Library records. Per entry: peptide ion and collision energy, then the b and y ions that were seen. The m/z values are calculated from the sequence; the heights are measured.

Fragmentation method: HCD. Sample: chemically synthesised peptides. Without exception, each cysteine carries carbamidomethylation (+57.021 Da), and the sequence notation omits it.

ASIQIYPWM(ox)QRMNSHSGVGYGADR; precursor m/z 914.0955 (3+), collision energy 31
159.08	15	b2
175.12	100	y1
272.16	15	b3
400.22	66	b4
418.20	6	y4
513.30	25	b5
581.27	5	y5
638.29	15	y6
794.38	32	y8
817.88	5	y15(2+)
881.41	34	y9
891.39	8	y16(2+)
984.43	8	y17(2+)
1002.46	69	b17(2+)
1018.47	13	y10
1032.96	60	y18(2+)
1114.49	43	y19(2+)
1171.03	17	y20(2+)
1219.55	6	y12
1235.06	7	y21(2+)

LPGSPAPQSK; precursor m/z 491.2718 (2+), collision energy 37
147.11	48	y1
211.14	10	b2
234.14	19	y2
314.18	18	y6(2+)
434.73	43	y9(2+)
459.26	100	y4
530.29	14	y5
627.35	68	y6
714.38	16	y7
771.40	53	y8

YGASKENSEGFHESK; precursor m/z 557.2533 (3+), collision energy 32
147.11	9	y1
221.09	30	b2
234.14	17	y2
250.63	3	y4(2+)
292.13	4	b3
324.16	3	y5(2+)
352.67	7	y6(2+)
363.19	8	y3
419.19	3	b8(2+)
460.71	6	y8(2+)
500.25	13	y4
582.25	3	y10(2+)
636.30	3	b6
646.30	10	y11(2+)
647.31	8	y5
654.29	4	b12(2+)
689.82	23	y12(2+)
704.34	31	y6
718.81	7	b13(2+)
725.33	32	y13(2+)
750.34	4	b7
753.84	100	y14(2+)
833.38	7	y7
837.37	3	b8
920.41	5	y8
1034.45	6	y9
1163.50	8	y10
1170.51	2	b11

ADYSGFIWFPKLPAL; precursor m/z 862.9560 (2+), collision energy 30
132.10	8	y1
187.07	6	b2
203.14	9	y2
300.19	100	y3
350.13	8	b3
413.28	30	y4
437.17	7	b4
494.19	7	b5
541.37	7	y5
638.42	77	y6
641.26	30	b6
754.34	11	b7
785.49	51	y7
940.42	12	b8
971.57	18	y8
1084.66	10	y9
1087.49	11	b9
1425.72	12	b12

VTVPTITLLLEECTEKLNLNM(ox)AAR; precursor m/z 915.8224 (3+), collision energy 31
175.12	24	y1
201.12	100	b2
317.19	9	y3
578.27	16	y5
691.36	16	y6
783.37	21	y13(2+)
805.40	38	y7
847.90	48	y14(2+)
904.44	69	y15(2+)
918.48	35	y8
960.98	72	y16(2+)
1017.52	37	y17(2+)
1046.58	25	y9
1068.05	62	y18(2+)
1124.59	24	y19(2+)
1175.11	25	y20(2+)
1175.62	86	y10
1215.14	32	b21(2+)
1223.64	89	y21(2+)
1276.67	16	y11
1436.70	12	y12
1565.74	11	y13

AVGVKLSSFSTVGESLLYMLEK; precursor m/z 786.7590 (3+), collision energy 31
147.11	20	y1
171.11	26	b2
228.13	10	b3
276.16	15	y2
327.20	14	b4
389.24	20	y3
520.28	35	y4
568.38	6	b6
617.35	8	b13(2+)
683.34	52	y5
742.45	13	b8
796.43	53	y6
889.51	27	b9
909.51	26	y7
976.55	11	b10
996.54	37	y8
1077.59	23	b11
1125.59	21	y9
1182.61	100	y10
1281.68	11	y11

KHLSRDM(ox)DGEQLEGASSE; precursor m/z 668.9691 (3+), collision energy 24
148.06	38	y1
235.09	56	y2
266.16	2	b2
322.12	26	y3
369.21	1	b6(2+)
379.25	1	b3
393.16	2	y4
450.18	10	y5
500.24	1	b8(2+)
579.23	5	y6
593.27	6	b10(2+)
657.30	50	b11(2+)
692.31	2	y7
713.84	33	b12(2+)
737.41	1	b6
778.36	57	b13(2+)
806.87	43	b14(2+)
820.37	1	y8
842.39	100	b15(2+)
885.91	63	b16(2+)
929.42	22	b17(2+)
938.90	1	y17(2+)
999.47	2	b8

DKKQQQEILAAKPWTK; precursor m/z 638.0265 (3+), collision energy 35
147.11	45	y1
244.13	10	b2
248.16	21	y2
314.67	4	b5(2+)
372.22	5	b3
378.70	5	b6(2+)
401.23	9	y7(2+)
434.24	10	y3
443.22	20	b7(2+)
457.78	5	y8(2+)
499.77	16	b8(2+)
500.28	12	b4
531.29	100	y4
556.31	5	b9(2+)
628.34	5	b5
659.39	17	y5
730.42	23	y6
756.40	4	b6
801.46	43	y7
834.98	5	y14(2+)
885.44	11	b7
914.55	30	y8
998.53	7	b8